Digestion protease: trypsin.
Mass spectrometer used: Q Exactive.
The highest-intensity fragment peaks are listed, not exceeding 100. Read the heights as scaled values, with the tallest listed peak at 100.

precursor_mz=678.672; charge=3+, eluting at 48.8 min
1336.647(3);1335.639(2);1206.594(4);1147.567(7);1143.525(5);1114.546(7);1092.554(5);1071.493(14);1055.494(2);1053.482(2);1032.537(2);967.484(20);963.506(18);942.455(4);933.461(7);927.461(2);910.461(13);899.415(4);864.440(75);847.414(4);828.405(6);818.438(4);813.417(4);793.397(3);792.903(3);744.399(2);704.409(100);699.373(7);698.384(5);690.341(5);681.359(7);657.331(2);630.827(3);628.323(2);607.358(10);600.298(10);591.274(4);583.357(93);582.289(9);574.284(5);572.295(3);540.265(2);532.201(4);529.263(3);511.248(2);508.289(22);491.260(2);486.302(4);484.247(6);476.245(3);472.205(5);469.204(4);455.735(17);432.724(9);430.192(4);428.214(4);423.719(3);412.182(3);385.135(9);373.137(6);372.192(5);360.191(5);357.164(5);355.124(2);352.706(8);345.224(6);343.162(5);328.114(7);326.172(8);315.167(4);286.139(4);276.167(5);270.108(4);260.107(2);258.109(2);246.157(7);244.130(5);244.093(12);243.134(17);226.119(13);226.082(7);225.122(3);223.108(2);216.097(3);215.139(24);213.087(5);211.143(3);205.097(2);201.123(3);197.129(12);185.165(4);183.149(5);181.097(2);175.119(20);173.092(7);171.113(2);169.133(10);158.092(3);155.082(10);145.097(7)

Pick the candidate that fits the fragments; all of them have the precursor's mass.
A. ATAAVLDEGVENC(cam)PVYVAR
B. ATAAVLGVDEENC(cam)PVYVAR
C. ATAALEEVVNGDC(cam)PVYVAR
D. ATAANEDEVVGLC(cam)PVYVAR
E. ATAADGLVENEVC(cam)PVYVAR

Option E: ATAADGLVENEVC(cam)PVYVAR.

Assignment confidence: 0.99
Fragment assignments:
ion	m/z
y1	175.119
y2	246.157
y3	345.224
y4	508.289
y5	607.358
y6	704.409
y6^2+	352.706
y7	864.440
y7^2+	432.724
y8	963.506
y9	1092.554
y10	1206.594
y11	1335.639
b2	173.092
b3	244.130
b4	315.167
b5	430.192
b7	600.298
b8	699.373
b9	828.405
b10	942.455
b11	1071.493
y1-NH3	158.092
y4-NH3	491.260
y7-NH3	847.414
b2-H2O	155.082
b3-H2O	226.119
b5-H2O	412.182
b6-H2O	469.204
b7-H2O	582.289
b8-H2O	681.359
b11-H2O	1053.482
a2	145.097
int. PV-CO	169.133
int. GL	171.113
int. PV	197.129
int. EN-CO	216.097
int. EN-H2O	226.082
int. EN	244.093
int. AAD	258.109
int. VC(cam)	260.107
int. DGL	286.139
int. VEN	343.162
int. ENE-H2O	355.124
int. PVY	360.191
int. ENE	373.137
int. VENE	472.205